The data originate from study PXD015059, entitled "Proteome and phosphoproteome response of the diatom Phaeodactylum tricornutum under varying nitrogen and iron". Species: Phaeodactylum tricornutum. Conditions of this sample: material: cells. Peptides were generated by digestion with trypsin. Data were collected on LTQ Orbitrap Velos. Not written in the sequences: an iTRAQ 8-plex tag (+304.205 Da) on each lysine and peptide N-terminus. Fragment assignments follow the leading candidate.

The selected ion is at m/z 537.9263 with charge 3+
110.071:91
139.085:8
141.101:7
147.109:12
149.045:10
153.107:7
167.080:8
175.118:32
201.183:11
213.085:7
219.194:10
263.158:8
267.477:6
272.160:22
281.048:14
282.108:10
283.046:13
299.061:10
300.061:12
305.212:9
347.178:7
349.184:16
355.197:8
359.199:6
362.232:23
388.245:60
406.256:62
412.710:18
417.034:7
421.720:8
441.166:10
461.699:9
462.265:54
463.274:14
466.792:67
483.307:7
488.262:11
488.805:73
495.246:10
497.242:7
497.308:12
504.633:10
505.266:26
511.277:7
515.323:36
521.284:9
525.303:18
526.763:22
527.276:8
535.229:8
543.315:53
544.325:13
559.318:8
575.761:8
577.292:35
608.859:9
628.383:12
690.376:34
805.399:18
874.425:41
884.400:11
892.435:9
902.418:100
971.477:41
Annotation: {"y1 +R": 175.118, "y3 +SS": 349.184, "y4 +L": 462.265, "y5 +D": 577.292, "y6 +L": 690.376, "y7 +D": 805.399, "y9(2+) +PS[+79.9663]": 535.229, "b1 +T": 406.256, "b2 +H": 543.315, "b2(2+)": 272.160, "b5(2+) +PS[+79.9663]D": 461.699, "b7(2+) +LD": 575.761, "y8-H3PO4": 874.425, "y9-H3PO4": 971.477, "b2-H2O": 525.303, "b2-H2O(2+)": 263.158, "b4-H3PO4(2+)": 355.197, "b5-H3PO4(2+)": 412.710, "b7-H3PO4(2+)": 526.763, "a2": 515.323, "p-H3PO4(3+)": 505.266, "H immonium": 110.071, "intact tag": 305.212}
Matches:
  THPS[+79.9663]DLDLSSR [99%]
PTMs: phosphorylation on S4 | Formula: C57[13C]7H107N19[15N]O26P | Mass error: -2.3 ppm | Matched intensity: 50% | Backbone bonds with an ion: 8 of 10 | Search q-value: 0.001 | Protein: Major facilitator superfamily (MFS) profile domain-containing protein (PHATR_33116, B5Y4E0) | Residues: 782-792 | Order taken from the database: P3-S4